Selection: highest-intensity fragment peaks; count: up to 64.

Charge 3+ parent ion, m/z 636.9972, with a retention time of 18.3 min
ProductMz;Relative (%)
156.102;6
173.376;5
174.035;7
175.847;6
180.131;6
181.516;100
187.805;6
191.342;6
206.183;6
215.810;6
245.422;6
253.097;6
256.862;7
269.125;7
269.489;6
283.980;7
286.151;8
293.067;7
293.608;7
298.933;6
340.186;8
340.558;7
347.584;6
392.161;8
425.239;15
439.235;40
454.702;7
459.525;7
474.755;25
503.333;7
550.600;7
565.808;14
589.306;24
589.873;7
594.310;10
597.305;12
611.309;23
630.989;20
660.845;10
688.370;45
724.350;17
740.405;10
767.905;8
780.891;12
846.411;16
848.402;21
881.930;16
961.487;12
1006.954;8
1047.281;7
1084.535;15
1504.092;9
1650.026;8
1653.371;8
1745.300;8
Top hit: VLRQEGGHALC[Carbamidomethyl]VGVGGSGR
Confidence in the match: 0.90
Elemental formula: C78H133N29O25S
Theoretical neutral mass: 1907.9748 Da
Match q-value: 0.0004
From protein: AAA+ ATPase domain-containing protein (CHLRE_02g107350v5, A0A2K3E2Q0)
Protein positions: 3085-3103
Peak assignments:
| m/z | ion |
|---|---|
| 286.151 | y7-H2O(2+) |
| 439.235 | b8(2+) |
| 474.755 | b9(2+) |
| 589.306 | y7 |
| 611.309 | b11(2+) |
| 630.989 | prec-H2O(3+) |
| 660.845 | b12(2+) |
| 688.370 | y8 |
| 740.405 | b7 |
| 848.402 | y9 |
| 961.487 | y10 |

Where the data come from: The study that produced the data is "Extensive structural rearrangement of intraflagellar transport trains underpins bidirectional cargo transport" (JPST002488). The sample was sourced from Chlamydomonas reinhardtii. Conditions of this sample: strain: CC-4422 (dhc1b-3, mt+); genotype: dhc1b-3 temperature-sensitive dynein-2 heavy chain mutant; material: cilia; treatment: 34 °C for 10 hours, in situ DSSO cross-linking; medium: Tris-acetate-phosphate (TAP); extract: DSSO cross-linked peptides, size exclusion chromatography fraction; fraction: SEC C4. The peptides come from proteins digested with trypsin. Analysis was carried out on Orbitrap Eclipse.